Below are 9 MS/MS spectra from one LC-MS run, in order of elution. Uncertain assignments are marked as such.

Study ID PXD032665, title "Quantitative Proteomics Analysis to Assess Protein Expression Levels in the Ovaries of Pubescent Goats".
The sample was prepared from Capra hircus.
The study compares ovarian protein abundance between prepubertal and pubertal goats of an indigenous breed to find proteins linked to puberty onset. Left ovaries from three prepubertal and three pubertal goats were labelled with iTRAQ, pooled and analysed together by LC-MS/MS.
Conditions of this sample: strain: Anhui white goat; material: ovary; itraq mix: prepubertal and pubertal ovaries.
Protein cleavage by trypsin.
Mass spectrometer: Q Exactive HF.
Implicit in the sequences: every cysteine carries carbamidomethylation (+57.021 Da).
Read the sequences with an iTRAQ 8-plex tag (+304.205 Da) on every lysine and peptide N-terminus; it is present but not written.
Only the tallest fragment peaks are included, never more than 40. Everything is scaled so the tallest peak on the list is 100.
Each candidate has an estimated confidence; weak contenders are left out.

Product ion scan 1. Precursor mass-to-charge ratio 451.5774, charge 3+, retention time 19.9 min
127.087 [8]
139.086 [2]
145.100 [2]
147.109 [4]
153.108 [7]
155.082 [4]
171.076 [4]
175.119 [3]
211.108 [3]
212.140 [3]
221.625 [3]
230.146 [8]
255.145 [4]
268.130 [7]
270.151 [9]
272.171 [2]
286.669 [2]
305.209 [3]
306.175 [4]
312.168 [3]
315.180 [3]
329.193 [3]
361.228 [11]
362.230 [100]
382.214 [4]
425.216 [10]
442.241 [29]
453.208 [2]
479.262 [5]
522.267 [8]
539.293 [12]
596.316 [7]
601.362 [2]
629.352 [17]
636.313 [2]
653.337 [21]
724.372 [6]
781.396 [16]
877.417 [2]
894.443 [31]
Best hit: no peptide assigned
Neutral mass: 1351.710 Da

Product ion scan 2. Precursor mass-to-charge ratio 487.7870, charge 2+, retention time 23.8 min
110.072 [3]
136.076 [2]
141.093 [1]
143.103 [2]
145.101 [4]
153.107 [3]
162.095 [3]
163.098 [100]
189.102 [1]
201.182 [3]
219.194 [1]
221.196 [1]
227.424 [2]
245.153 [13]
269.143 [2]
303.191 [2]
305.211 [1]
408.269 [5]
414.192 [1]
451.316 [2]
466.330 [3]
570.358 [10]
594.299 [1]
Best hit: unidentified
Neutral mass: 973.559 Da

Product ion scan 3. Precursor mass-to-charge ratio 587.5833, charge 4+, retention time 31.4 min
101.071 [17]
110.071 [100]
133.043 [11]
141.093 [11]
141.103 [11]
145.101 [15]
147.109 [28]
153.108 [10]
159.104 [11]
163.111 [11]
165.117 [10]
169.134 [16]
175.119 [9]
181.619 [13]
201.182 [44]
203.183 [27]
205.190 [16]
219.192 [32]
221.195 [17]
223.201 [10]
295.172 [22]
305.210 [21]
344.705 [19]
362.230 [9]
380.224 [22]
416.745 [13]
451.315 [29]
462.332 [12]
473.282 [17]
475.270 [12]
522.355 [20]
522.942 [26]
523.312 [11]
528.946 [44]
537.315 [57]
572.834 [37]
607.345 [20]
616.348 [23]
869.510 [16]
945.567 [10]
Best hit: RLEELQASHTDLQAK, 95%
Matched intensity: 47%
Protein: Coiled-coil domain-containing protein 93 (CCDC93, A0A8C2R8M8)
Neutral mass: 2346.304 Da
Assignments:
101.071  immonium Q
110.071  immonium H
305.210  tag ion
416.745  b4(2+)
451.315  y1
473.282  b5(2+)
522.355  y2
528.946  b11(3+)
537.315  b6(2+)
572.834  b7(2+)
607.345  b8-18(2+)
616.348  b8(2+)
945.567  b5

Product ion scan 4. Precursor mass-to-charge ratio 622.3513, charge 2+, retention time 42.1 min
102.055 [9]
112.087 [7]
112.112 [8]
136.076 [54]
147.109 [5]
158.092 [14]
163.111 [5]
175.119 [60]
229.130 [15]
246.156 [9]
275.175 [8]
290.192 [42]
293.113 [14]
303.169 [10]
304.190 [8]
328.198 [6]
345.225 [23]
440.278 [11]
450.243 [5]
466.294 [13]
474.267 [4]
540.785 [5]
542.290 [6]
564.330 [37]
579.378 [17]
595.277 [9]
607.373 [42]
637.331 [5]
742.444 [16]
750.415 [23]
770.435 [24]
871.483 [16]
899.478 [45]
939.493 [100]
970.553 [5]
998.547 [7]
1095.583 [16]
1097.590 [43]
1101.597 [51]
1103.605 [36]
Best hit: no confident match
Neutral mass: 1242.688 Da

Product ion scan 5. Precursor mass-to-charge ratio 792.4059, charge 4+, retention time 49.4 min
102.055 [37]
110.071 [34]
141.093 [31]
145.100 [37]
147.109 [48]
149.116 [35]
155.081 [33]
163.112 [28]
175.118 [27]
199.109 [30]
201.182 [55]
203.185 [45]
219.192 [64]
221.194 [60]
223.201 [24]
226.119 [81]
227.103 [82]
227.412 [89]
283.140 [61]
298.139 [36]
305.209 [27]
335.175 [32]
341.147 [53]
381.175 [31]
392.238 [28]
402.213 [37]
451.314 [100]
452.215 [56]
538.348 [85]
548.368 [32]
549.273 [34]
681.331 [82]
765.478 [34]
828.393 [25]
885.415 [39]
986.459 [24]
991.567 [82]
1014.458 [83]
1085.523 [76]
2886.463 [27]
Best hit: SSSDFGEAPGPEAPIPQGFPENLSK, 90%
Matched intensity: 48%
Protein: 2-aminoethanethiol dioxygenase (ADO, A0A8C2PHF3)
Neutral mass: 3165.594 Da
Assignments:
102.055  immonium E
226.119  int(APG)
283.140  int(PQG)
298.139  int(EAP)
305.209  tag ion
381.175  int(PGPE)
392.238  b1
451.314  y1
538.348  y2
681.331  b4
765.478  y4
828.393  b5
885.415  b6
986.459  a7
991.567  y6
1014.458  b7
1085.523  b8

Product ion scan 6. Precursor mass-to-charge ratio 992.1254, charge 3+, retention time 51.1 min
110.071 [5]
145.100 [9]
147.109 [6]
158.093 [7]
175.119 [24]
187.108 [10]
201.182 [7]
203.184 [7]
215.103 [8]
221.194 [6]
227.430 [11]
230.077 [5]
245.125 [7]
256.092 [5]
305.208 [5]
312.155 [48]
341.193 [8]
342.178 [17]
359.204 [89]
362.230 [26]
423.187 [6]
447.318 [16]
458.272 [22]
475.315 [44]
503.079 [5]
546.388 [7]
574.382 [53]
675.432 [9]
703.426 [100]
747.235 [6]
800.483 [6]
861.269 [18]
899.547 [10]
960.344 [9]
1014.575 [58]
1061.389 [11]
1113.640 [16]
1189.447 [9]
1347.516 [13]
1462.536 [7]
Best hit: unknown
Neutral mass: 2973.354 Da

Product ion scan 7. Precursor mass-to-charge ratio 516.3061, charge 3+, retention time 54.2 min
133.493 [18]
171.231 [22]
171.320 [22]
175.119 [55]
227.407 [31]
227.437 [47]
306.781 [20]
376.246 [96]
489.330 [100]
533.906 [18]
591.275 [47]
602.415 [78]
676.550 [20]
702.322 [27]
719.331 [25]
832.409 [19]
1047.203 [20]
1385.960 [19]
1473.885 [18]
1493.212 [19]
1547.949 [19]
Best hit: AILLLQTAEDR, 98%
Matched intensity: 57%
Neutral mass: 1545.896 Da
Assignments:
175.119  y1
376.246  b1
489.330  b2
591.275  y5
602.415  b3
719.331  y6
832.409  y7

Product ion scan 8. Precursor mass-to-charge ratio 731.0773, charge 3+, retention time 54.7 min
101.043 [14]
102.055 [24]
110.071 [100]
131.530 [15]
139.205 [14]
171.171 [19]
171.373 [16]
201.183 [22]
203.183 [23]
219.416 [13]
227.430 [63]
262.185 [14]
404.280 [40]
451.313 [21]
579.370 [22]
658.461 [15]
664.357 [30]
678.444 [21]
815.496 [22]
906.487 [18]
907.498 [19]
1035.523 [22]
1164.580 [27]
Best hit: VMELEEELVHVQK, 99%
Matched intensity: 62%
Neutral mass: 2190.210 Da
Assignments:
102.055  immonium E
110.071  immonium H
404.280  b1
451.313  y1
579.370  y2
664.357  b3
678.444  y3
815.496  y4
906.487  b5
907.498  b5+i
1035.523  b6
1164.580  b7

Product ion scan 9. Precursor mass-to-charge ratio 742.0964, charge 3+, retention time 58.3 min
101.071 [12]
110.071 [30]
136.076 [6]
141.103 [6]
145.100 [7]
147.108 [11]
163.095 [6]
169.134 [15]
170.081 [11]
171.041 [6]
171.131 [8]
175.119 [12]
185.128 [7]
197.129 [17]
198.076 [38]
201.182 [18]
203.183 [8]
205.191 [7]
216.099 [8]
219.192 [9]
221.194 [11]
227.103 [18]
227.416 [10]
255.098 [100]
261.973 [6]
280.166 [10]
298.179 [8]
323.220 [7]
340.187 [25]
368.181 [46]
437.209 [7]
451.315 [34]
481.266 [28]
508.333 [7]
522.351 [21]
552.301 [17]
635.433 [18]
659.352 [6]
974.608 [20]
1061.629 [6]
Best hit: no reliable match
Neutral mass: 2223.267 Da